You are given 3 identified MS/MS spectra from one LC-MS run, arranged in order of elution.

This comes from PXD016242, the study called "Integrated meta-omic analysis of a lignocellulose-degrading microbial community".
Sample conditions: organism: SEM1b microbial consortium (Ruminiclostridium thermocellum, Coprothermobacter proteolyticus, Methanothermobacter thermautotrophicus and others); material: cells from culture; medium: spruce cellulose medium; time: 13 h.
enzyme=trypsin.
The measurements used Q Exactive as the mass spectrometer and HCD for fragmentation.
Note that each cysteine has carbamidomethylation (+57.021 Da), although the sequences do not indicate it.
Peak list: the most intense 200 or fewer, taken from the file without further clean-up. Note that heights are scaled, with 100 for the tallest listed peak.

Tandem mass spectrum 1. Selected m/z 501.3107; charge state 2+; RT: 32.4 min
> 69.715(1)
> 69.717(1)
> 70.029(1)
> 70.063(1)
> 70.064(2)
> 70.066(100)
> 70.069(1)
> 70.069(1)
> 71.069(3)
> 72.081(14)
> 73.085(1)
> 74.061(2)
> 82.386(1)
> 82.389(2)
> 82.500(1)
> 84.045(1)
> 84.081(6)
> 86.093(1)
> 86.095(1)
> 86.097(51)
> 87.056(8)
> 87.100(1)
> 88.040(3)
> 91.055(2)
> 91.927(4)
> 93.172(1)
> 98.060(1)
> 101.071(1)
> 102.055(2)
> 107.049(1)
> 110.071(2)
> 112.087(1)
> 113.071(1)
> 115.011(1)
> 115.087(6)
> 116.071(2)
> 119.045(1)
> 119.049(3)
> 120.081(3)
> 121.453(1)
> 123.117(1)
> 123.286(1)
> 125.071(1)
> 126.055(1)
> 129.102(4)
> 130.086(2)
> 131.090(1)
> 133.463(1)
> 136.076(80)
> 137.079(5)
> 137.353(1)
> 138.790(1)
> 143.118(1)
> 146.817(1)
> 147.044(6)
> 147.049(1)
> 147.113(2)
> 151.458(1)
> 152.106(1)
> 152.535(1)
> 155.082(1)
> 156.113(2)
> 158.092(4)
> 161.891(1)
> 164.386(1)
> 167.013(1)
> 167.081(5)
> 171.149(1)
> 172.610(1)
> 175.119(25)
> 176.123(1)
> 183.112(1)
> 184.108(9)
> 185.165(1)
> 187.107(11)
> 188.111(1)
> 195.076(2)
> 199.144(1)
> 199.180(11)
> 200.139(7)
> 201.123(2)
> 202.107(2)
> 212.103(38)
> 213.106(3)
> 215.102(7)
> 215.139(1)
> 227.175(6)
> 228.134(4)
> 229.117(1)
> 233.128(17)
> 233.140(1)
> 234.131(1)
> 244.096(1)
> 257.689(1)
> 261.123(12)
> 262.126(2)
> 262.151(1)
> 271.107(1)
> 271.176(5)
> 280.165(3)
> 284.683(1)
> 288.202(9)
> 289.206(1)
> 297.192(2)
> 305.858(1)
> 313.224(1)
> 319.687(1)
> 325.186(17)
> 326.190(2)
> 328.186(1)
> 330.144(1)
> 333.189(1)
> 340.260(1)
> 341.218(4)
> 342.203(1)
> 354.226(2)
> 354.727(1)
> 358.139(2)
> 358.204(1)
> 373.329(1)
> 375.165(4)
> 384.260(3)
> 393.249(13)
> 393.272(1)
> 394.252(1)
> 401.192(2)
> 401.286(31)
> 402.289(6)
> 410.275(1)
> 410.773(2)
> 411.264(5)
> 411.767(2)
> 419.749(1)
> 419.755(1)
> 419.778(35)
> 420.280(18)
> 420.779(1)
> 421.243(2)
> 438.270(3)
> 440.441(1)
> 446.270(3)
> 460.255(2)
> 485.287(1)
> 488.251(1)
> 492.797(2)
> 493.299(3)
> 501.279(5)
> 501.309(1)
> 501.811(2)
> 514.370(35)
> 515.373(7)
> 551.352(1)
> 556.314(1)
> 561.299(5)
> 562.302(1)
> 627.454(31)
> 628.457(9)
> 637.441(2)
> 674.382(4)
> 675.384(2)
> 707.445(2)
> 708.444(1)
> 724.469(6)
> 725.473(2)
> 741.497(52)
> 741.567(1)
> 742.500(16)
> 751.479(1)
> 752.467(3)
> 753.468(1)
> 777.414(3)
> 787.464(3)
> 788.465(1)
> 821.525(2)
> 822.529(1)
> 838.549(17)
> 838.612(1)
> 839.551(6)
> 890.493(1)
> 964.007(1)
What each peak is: 70.066 (immonium P); 71.069 (immonium P M+1); 86.097 (immonium L/I); 87.056 (immonium N); 87.100 (immonium L/I M+1); 112.087 (immonium R-17); 136.076 (immonium Y); 137.079 (immonium Y M+1); 158.092 (y1-17); 175.119 (y1); 176.123 (y1 M+1); 184.108 (int. PN-28); 199.180 (int. LI-28); 200.139 (int. NL-28); 212.103 (int. PN); 213.106 (int. PN M+1); 227.175 (int. LI); 228.134 (int. NL); 233.128 (a2); 234.131 (a2 M+1); 257.689 (y4^2); 261.123 (b2); 262.126 (b2 M+1); 271.176 (y2-17); 288.202 (y2); 289.206 (y2 M+1); 325.186 (int. PNL); 326.190 (int. PNL M+1); 340.260 (int. LII); 341.218 (int. NLI); 358.139 (b3-17); 375.165 (b3); 384.260 (y3-17); 401.286 (y3); 402.289 (y3 M+1); 411.264 (y7-17^2); 411.767 (y7-17^2 M+1); 419.778 (y7^2); 420.280 (y7^2 M+1); 420.779 (y7^2 M+2); 438.270 (int. PNLI); 460.255 (a4); 488.251 (b4); 492.797 (parent-17^2); 501.309 (parent^2); 514.370 (y4); 515.373 (y4 M+1); 551.352 (int. PNLII); 627.454 (y5); 628.457 (y5 M+1); 724.469 (y6-17); 725.473 (y6-17 M+1); 741.497 (y6); 742.500 (y6 M+1); 821.525 (y7-17); 822.529 (y7-17 M+1); 838.549 (y7); 839.551 (y7 M+1)
Hits:
1. YPNLIILR	99%

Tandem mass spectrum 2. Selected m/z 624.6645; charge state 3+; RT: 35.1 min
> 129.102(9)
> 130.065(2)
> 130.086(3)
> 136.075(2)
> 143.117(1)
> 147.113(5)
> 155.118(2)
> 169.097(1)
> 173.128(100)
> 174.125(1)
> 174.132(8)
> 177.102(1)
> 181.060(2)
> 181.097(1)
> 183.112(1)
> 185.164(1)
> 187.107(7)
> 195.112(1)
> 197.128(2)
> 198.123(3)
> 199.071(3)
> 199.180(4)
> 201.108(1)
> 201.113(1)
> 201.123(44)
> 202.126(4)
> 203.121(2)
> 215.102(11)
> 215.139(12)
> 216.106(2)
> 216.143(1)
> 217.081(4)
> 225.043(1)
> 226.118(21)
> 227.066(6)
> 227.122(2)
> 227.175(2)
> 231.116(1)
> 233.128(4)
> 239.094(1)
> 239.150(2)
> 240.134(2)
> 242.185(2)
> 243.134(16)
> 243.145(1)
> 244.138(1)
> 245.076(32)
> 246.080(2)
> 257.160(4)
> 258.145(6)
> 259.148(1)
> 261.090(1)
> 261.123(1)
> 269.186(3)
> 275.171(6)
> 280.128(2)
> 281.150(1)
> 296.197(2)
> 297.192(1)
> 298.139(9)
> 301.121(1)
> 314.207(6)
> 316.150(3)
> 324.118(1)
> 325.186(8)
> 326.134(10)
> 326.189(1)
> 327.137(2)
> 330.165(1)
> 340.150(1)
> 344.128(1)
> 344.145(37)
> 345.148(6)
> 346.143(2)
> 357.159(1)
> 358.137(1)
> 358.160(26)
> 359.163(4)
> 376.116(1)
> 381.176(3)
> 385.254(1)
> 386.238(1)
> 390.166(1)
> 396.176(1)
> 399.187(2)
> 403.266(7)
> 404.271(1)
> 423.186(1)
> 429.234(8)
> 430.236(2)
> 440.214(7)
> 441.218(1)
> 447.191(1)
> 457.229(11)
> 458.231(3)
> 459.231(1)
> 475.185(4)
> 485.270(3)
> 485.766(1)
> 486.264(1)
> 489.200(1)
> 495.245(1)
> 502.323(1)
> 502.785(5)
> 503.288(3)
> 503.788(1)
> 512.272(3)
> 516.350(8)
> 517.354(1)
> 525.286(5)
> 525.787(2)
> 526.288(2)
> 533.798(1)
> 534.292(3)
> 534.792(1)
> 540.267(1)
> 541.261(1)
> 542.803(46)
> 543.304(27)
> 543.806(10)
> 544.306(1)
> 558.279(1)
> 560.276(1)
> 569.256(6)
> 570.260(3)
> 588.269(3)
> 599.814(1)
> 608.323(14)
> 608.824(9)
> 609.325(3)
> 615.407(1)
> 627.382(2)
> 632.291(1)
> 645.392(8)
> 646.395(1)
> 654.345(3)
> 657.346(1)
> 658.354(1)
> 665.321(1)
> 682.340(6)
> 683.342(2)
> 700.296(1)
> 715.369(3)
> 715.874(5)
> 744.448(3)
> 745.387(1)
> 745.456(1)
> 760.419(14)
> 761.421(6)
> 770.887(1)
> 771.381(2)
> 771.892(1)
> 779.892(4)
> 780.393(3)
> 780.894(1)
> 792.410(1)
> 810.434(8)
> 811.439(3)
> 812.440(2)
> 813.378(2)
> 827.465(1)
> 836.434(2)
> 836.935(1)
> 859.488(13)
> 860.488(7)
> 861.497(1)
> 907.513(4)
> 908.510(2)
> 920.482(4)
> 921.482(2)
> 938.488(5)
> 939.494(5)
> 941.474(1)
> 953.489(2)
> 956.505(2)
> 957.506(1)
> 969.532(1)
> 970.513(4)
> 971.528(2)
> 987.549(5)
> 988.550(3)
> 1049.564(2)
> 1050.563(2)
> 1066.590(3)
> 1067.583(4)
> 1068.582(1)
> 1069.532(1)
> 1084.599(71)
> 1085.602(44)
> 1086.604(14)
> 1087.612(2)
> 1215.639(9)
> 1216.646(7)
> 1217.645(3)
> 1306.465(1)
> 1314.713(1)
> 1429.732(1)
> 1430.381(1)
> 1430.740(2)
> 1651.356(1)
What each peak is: 129.102 (y1-18); 130.086 (y1-17); 147.113 (y1); 173.128 (a2); 174.132 (a2 M+1); 183.112 (b2-18); 187.107 (int. DV-28); 198.123 (int. PQ-28); 199.180 (int. LI-28); 201.123 (b2); 202.126 (b2 M+1); 203.121 (int. VM-28); 215.102 (int. DV); 215.139 (int. IE-28); 216.106 (int. DV M+1); 216.143 (int. IE-28 M+1); 217.081 (int. ED-28); 226.118 (int. PQ); 227.066 (int. ED-18); 227.122 (int. PQ M+1); 227.175 (int. LI); 231.116 (int. VM); 242.185 (int. LK); 243.134 (int. IE); 244.138 (int. IE M+1); 245.076 (int. ED); 246.080 (int. ED M+1); 257.160 (y2-18); 258.145 (y2-17); 259.148 (y2-17 M+1); 275.171 (y2); 296.197 (b3-18); 314.207 (b3); 325.186 (int. PQV); 326.134 (int. EDV-18); 326.189 (int. PQV M+1); 327.137 (int. EDV-18 M+1); 340.150 (int. IED-18); 344.145 (int. EDV); 345.148 (int. EDV M+1); 346.143 (int. DVM); 357.159 (int. MPQ); 358.160 (int. IED); 359.163 (int. IED M+1); 385.254 (y3-18); 386.238 (y3-17); 403.266 (y3); 404.271 (y3 M+1); 440.214 (int. PQVD); 441.218 (int. PQVD M+1); 457.229 (int. IEDV); 458.231 (int. IEDV M+1); 459.231 (int. IEDV M+2); 475.185 (int. EDVM); 485.270 (y8-18^2); 485.766 (y8-17^2); 516.350 (y4); 517.354 (y4 M+1); 533.798 (y9-18^2); 534.292 (y9-17^2); 534.792 (y9-17^2 M+1); 540.267 (b5-18); 542.803 (y9^2); 543.304 (y9^2 M+1); 543.806 (y9^2 M+2); 544.306 (y9^2 M+3); 558.279 (b5); 569.256 (int. PQVDE); 570.260 (int. PQVDE M+1); 599.814 (y10-17^2); 608.323 (y10^2); 608.824 (y10^2 M+1); 609.325 (y10^2 M+2); 627.382 (y5-18); 645.392 (y5); 646.395 (y5 M+1); 657.346 (b6); 682.340 (int. PQVDEL); 683.342 (int. PQVDEL M+1); 715.369 (y12^2); 715.874 (y12^2 M+1); 760.419 (y6); 761.421 (y6 M+1); 770.887 (y13-18^2); 771.381 (y13-17^2); 779.892 (y13^2); 780.393 (y13^2 M+1); 780.894 (y13^2 M+2); 836.434 (y14^2); 836.935 (y14^2 M+1); 859.488 (y7); 860.488 (y7 M+1); 861.497 (y7 M+2); 969.532 (y8-18); 970.513 (y8-17); 987.549 (y8); 988.550 (y8 M+1); 1066.590 (y9-18); 1084.599 (y9); 1085.602 (y9 M+1); 1086.604 (y9 M+2); 1087.612 (y9 M+3); 1215.639 (y10); 1216.646 (y10 M+1); 1217.645 (y10 M+2); 1314.713 (y11); 1429.732 (y12)
Hits:
1. SLIEDVMPQVDELKQK	99%

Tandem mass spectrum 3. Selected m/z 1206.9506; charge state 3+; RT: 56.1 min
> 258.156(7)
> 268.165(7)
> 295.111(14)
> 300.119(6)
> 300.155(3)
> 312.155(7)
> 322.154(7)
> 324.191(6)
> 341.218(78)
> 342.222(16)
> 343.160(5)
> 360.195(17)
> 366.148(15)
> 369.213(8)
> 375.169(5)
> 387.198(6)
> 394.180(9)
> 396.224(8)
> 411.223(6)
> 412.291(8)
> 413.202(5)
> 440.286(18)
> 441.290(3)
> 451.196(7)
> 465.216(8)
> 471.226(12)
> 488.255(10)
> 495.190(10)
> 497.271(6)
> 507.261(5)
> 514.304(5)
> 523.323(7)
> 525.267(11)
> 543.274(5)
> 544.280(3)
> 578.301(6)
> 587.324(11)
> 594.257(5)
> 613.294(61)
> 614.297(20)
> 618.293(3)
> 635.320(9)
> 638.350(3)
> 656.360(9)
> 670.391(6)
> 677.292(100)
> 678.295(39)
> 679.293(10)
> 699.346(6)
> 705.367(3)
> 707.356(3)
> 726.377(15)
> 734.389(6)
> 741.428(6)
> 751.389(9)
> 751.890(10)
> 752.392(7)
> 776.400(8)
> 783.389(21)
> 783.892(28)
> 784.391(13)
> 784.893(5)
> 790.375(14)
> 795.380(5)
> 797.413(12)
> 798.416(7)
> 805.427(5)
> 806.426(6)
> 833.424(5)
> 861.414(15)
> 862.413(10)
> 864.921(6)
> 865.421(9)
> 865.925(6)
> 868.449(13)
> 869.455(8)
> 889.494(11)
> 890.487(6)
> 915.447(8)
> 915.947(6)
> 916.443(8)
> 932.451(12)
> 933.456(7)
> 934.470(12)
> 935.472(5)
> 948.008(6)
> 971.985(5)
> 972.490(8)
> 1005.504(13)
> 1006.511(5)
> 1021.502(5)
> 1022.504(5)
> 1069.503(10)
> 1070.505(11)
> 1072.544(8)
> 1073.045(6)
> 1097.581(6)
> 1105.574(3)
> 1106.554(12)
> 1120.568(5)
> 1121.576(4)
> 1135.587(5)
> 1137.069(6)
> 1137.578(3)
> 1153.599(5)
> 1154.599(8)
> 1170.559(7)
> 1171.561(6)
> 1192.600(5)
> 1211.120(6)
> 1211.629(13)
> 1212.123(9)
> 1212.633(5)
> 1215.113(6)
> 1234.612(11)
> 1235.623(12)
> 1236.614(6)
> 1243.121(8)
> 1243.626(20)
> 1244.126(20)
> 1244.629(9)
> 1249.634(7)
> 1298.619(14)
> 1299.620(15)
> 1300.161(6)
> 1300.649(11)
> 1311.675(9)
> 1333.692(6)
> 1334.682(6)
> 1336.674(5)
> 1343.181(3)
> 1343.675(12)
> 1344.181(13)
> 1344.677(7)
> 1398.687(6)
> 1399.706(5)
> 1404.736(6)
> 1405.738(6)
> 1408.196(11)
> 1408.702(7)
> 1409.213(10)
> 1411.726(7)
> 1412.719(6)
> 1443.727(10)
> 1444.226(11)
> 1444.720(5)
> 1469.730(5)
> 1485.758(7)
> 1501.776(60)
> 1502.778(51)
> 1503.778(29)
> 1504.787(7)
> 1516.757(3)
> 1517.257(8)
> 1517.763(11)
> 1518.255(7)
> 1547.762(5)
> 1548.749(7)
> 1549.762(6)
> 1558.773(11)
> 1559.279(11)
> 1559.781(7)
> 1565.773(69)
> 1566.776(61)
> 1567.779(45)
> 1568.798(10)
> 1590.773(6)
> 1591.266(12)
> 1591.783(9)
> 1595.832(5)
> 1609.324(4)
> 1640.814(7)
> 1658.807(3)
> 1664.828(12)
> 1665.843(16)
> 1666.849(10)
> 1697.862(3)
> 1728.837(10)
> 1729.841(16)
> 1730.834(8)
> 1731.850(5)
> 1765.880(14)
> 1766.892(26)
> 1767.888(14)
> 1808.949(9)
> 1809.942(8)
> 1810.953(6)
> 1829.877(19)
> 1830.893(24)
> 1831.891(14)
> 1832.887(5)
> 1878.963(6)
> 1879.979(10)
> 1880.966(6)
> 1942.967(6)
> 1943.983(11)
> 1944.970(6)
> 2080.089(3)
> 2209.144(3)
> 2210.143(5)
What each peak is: 258.156 (y2-64); 268.165 (int. PAV); 322.154 (y2); 324.191 (b3-17); 341.218 (b3); 342.222 (b3 M+1); 343.160 (int. GGVE); 360.195 (int. LVM[Oxidation]); 366.148 (int. M[Oxidation]FA); 387.198 (y3-64); 394.180 (int. VM[Oxidation]F); 396.224 (int. PAVQ); 411.223 (int. AIPE); 412.291 (a4); 440.286 (b4); 441.290 (b4 M+1); 451.196 (y3); 465.216 (int. VM[Oxidation]FA); 488.255 (int. QLVM[Oxidation]); 495.190 (int. M[Oxidation]FAE); 497.271 (int. PAVQT); 507.261 (int. LVM[Oxidation]F); 523.323 (b5-64); 587.324 (b5); 613.294 (y5-64); 614.297 (y5-64 M+1); 670.391 (b6-64); 677.292 (y5); 678.295 (y5 M+1); 679.293 (y5 M+2); 699.346 (y12^2); 726.377 (y6-64); 734.389 (b6); 741.428 (b7-64); 751.389 (y14-64^2); 751.890 (y14-64^2 M+1); 752.392 (y14-64^2 M+2); 783.389 (y14^2); 783.892 (y14^2 M+1); 784.391 (y14^2 M+2); 784.893 (y14^2 M+3); 790.375 (y6); 797.413 (y7-64); 798.416 (y7-64 M+1); 805.427 (b7); 861.414 (y7); 862.413 (y7 M+1); 864.921 (y15^2); 865.421 (y15^2 M+1); 865.925 (y15^2 M+2); 868.449 (y8-64); 869.455 (y8-64 M+1); 915.447 (y16^2); 915.947 (y16^2 M+1); 916.443 (y16^2 M+2); 932.451 (y8); 933.456 (y8 M+1); 934.470 (b8); 935.472 (b8 M+1); 971.985 (y17^2); 972.490 (y17^2 M+1); 1005.504 (y9-64); 1006.511 (y9-64 M+1); 1021.502 (b9); 1022.504 (b9 M+1); 1069.503 (y9); 1070.505 (y9 M+1); 1106.554 (y10-64); 1170.559 (y10); 1171.561 (y10 M+1); 1211.120 (y23-64^2); 1211.629 (y23-64^2 M+1); 1212.123 (y23-64^2 M+2); 1212.633 (y23-64^2 M+3); 1234.612 (y23-17^2); 1243.121 (y23^2); 1243.626 (y23^2 M+1); 1244.126 (y23^2 M+2); 1244.629 (y23^2 M+3); 1298.619 (y11); 1299.620 (y11 M+1); 1333.692 (y12-64); 1343.181 (y25^2); 1398.687 (y26-18^2); 1501.776 (y14-64); 1502.778 (y14-64 M+1); 1503.778 (y14-64 M+2); 1504.787 (y14-64 M+3); 1516.757 (y28^2); 1517.257 (y28^2 M+1); 1517.763 (y28^2 M+2); 1518.255 (y28^2 M+3); 1547.762 (y14-18); 1548.749 (y14-17); 1549.762 (y14-17 M+1); 1565.773 (y14); 1566.776 (y14 M+1); 1567.779 (y14 M+2); 1640.814 (b31-17^2); 1664.828 (y15-64); 1665.843 (y15-64 M+1); 1666.849 (y15-64 M+2); 1728.837 (y15); 1729.841 (y15 M+1); 1730.834 (y15 M+2); 1731.850 (y15 M+3); 1765.880 (y16-64); 1766.892 (y16-64 M+1); 1767.888 (y16-64 M+2); 1829.877 (y16); 1830.893 (y16 M+1); 1831.891 (y16 M+2); 1832.887 (y16 M+3); 1878.963 (y17-64); 1879.979 (y17-64 M+1); 1942.967 (y17); 1943.983 (y17 M+1)
Hits:
1. VQLVM[Oxidation]FAESLGGVESLITYPAVQTHAAIPEEM[Oxidation]R	99%